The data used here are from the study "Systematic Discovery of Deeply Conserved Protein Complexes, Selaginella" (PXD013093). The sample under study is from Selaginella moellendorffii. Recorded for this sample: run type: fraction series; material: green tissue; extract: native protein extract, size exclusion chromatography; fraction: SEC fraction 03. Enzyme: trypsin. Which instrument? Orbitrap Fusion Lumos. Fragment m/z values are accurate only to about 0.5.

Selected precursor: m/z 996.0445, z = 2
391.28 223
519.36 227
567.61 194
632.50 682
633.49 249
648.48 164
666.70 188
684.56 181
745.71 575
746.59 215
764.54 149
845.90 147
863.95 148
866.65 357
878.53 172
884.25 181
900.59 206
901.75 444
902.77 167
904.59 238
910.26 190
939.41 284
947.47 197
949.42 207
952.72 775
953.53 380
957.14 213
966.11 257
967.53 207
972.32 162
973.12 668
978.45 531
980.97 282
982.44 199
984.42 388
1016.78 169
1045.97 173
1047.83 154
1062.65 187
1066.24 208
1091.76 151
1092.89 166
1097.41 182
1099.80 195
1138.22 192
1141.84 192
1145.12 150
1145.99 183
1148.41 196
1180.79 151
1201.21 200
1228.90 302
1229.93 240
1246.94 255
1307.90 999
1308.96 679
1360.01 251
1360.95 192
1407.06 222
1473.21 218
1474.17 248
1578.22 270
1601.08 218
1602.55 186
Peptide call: TTIVGLVYQDGVILGADTR
Chance of being right: 0.80
Other contenders: none
Observed mass: 1990.074 Da
Peak assignments: [(391.28, "y3 +DTR"), (519.36, "y5 +GA"), (632.50, "y6 +L"), (745.71, "y7 +I"), (901.75, "y9 +GV"), (1016.78, "y10 +D"), (1307.90, "y12 +YQ"), (1407.06, "y13 +V"), (684.56, "b7"), (1246.94, "b12"), (1360.01, "b13 +I"), (1473.21, "b14 +L"), (1601.08, "b16 +GA"), (567.61, "b6-H2O"), (666.70, "b7-H2O"), (1228.90, "b12-H2O"), (633.49, "y6 13C"), (746.59, "y7 13C"), (902.77, "y9 13C"), (1229.93, "b12-H2O 13C"), (1308.96, "y12 13C"), (1360.95, "b13 13C"), (1474.17, "b14 13C")]